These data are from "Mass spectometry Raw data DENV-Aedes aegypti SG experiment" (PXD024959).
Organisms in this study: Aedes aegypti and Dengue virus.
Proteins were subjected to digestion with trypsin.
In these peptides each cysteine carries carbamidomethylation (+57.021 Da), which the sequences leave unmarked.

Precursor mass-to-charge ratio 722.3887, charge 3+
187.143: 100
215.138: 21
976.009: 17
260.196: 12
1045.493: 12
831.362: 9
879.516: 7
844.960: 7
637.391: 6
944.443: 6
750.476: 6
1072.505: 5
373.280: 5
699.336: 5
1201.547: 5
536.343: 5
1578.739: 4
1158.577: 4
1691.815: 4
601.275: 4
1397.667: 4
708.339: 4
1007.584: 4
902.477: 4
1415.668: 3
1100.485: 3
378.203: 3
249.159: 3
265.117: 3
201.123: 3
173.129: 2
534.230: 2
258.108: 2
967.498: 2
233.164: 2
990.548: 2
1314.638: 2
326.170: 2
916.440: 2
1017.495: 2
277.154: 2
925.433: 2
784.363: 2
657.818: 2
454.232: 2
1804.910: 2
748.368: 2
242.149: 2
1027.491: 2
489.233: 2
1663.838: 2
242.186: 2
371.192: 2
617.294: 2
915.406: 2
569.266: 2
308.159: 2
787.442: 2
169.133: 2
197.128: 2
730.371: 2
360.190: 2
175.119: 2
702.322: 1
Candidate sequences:
1. TLFDDRPAEIQELTYIIK | 0.99
Elemental formula: C99H157N23O31
Calculated monoisotopic mass: 2164.1416 Da
Matched intensity: 76%
Cleavages seen: 12 of 17
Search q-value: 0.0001
Order not fixed by the main ion series: T1-L2, R6-E9, I17-K18
Assignments: {"260.20": "y2 +IK", "373.28": "y3 +I", "187.14": "y3^2", "536.34": "y4 +Y", "637.39": "y5 +T", "750.48": "y6 +L", "879.52": "y7 +E", "1007.58": "y8 +Q", "787.44": "y13^2", "844.96": "y14^2 +D", "902.48": "y15^2 +D", "976.01": "y16^2 +F", "215.14": "b2 +TL", "1045.49": "b9", "1158.58": "b10 +I", "1415.67": "b12 +QE", "708.34": "b12^2", "242.19": "y2-H2O", "990.55": "y8-NH3", "967.50": "y16-NH3^2", "197.13": "b2-H2O", "1027.49": "b9-H2O", "1397.67": "b12-H2O", "699.34": "b12-H2O^2", "1017.50": "a9", "242.15": "int. IQ", "249.16": "int. YI-CO", "258.11": "int. QE", "265.12": "int. TY", "277.15": "int. YI", "360.19": "int. LTY-H2O", "371.19": "int. EIQ", "378.20": "int. LTY", "534.23": "int. FDDR"}